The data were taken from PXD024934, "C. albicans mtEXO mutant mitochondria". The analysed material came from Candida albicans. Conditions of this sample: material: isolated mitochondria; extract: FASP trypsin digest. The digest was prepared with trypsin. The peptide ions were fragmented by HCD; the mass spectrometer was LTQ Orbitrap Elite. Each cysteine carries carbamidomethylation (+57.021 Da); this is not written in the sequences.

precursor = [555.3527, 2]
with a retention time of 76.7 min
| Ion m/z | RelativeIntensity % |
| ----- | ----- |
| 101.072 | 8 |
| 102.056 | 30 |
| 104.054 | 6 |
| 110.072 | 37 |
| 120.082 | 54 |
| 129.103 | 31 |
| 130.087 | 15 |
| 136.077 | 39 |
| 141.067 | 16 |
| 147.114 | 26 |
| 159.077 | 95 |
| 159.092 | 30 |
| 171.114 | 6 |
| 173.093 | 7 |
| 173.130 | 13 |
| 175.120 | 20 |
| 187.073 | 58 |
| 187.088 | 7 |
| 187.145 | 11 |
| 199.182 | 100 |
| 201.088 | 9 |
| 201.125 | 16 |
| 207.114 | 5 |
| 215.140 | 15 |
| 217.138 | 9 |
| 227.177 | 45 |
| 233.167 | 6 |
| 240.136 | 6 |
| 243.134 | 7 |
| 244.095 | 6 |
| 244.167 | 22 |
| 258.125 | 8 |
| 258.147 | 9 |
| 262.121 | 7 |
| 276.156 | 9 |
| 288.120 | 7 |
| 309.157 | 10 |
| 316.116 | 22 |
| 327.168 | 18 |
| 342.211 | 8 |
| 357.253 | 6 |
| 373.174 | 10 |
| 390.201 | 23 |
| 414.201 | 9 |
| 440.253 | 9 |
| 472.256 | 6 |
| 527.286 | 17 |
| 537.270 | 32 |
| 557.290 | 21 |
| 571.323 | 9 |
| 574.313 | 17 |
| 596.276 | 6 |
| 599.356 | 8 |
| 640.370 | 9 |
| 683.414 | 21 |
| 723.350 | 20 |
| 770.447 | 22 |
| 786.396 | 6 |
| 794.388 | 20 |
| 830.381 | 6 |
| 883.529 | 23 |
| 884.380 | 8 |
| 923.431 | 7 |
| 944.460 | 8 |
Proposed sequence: IIISPTQLPK
Est. probability: 99%
Molecular formula: C52H92N12O14; Calculated mass: 1108.6856 Da; Error: +4.7 ppm; Intensity explained: 32%; Bond coverage: 6 of 9; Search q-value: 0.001; Protein: Rab proteins geranylgeranyltransferase component A (MRS6, O93831); Protein positions: 291-300; Taxon: Candida albicans
Ions assigned: a2 199.182; b2 227.177; y1-H2O 129.103; y1 147.114; y8 883.529; y2 244.167; y7 770.447; y6 683.414; int(PTQ) 327.168; y1-NH3 130.087; int(PTQ-H2O) 309.157; int(SPTQ) 414.201; int(PTQL) 440.253; y6++ 342.211; Imm-Q 101.072; y3 357.253